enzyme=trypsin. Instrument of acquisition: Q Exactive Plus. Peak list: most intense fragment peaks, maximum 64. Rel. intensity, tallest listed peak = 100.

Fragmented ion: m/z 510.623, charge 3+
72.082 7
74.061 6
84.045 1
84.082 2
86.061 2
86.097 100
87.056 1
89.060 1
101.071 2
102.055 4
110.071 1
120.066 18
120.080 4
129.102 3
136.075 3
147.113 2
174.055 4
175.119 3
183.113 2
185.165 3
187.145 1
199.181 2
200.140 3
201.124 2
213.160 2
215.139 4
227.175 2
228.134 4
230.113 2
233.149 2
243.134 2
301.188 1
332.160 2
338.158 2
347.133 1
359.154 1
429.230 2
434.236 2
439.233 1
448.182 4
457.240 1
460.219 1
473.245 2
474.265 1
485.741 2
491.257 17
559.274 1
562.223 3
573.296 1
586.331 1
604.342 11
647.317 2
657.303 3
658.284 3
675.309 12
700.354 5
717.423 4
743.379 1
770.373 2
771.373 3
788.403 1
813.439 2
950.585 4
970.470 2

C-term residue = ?
Arginine, i.e. R.

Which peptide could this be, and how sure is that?
VLESGVDILIGTTGR [99%]

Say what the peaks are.
imm(V)	72.082
imm(T)	74.061
imm(E-H2O)	84.045
imm(L/I)	86.097
imm(E)	102.055
y1	175.119
a2	185.165
IL-CO internal	199.181
b2	213.160
LE-CO internal	215.139
IL internal	227.175
LE internal	243.134
SGVD internal	359.154
b4	429.230
y4	434.236
y5-H2O	473.245
y5	491.257
y6-H2O	586.331
y6	604.342
b7	700.354
y7	717.423
b8	813.439

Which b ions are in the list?
b2, b4, b7 and b8.

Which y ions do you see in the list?
y1, y4, y5, y6 and y7.

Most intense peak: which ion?
m/z 86.097 is assigned as imm(L/I), that is, the immonium ion of leucine or isoleucine.